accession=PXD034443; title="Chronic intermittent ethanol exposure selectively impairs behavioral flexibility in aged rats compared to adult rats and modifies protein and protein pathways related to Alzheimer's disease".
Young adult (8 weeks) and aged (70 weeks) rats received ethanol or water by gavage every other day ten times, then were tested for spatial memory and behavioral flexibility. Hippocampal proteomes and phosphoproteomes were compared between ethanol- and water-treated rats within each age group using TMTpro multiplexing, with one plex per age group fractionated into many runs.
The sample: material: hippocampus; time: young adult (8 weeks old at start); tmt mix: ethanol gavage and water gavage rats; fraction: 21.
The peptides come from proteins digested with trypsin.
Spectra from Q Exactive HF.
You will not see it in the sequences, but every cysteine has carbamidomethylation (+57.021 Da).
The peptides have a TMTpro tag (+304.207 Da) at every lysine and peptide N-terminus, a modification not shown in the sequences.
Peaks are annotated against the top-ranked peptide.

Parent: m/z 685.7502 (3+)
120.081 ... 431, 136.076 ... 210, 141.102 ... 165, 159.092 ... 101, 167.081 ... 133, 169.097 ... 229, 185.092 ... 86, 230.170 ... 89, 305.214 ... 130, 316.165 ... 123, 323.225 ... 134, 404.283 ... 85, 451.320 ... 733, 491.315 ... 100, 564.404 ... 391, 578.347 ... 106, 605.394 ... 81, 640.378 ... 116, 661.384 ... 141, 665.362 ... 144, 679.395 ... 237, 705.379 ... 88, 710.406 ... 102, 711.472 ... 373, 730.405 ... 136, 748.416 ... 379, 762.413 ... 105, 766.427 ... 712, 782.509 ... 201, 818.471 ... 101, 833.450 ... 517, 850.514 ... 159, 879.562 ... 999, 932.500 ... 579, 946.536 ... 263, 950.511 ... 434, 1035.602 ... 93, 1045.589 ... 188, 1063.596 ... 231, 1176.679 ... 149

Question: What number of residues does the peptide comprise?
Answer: A total of 14 residues.

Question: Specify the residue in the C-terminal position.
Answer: K, lysine.

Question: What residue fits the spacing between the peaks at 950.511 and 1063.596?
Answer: The match is leucine or isoleucine (L/I): gap 113.085, residue mass 113.084.

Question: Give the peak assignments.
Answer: imm(F) = 120.081; PA-CO internal = 141.102; SP-H2O internal = 167.081; PA internal = 169.097; SP internal = 185.092; whole tag = 305.214; PAF internal = 316.165; y1 = 451.320; b2 = 491.315; y2 = 564.404; b3 = 578.347; b4-H2O = 661.384; b4 = 679.395; y3 = 711.472; b5-H2O = 748.416; b5 = 766.427; y4 = 782.509; y5 = 879.562; b7-H2O = 932.500; b7 = 950.511; a8 = 1035.602; b8-H2O = 1045.589; b8 = 1063.596; b9 = 1176.679

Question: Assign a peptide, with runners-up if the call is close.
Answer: SVSTSPSILPAFLK - 99%